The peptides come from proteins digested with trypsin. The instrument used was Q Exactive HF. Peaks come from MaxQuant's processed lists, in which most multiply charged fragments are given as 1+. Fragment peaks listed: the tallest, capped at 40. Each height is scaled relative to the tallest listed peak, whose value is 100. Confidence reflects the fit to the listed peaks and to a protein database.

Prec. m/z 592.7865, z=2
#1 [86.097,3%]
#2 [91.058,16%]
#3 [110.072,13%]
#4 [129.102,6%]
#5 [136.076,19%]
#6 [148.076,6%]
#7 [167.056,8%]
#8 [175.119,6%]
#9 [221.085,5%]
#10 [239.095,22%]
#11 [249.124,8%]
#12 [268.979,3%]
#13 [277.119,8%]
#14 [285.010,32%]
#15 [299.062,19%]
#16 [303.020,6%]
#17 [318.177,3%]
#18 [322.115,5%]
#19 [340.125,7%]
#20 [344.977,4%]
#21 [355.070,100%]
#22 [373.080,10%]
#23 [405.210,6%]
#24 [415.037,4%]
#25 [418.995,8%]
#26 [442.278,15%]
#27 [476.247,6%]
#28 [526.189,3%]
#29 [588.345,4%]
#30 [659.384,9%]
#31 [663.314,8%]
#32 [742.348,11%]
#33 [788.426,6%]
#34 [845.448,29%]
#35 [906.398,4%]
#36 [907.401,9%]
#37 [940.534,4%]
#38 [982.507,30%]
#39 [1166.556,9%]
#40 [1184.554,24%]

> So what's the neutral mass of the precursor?
In daltons, 1183.558, from (m/z − 1.00728) × 2.

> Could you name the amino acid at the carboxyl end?
Residue: arginine (R).

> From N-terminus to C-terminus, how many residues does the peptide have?
11 residues long.

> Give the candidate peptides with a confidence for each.
* SDHGEAVNISR, 99%

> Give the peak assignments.
* 175.119 = y1
* 588.345 = y5
* 659.384 = y6
* 788.426 = y7
* 845.448 = y8
* 982.507 = y9
* 340.125 = b3
* 526.189 = b5
* 322.115 = b3-H2O
* 906.398 = b9-NH3
* 86.097 = Imm-L/I
* 110.072 = Imm-H

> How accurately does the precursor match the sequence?
Against the calculated m/z of 592.7864, the error is +0.2 ppm.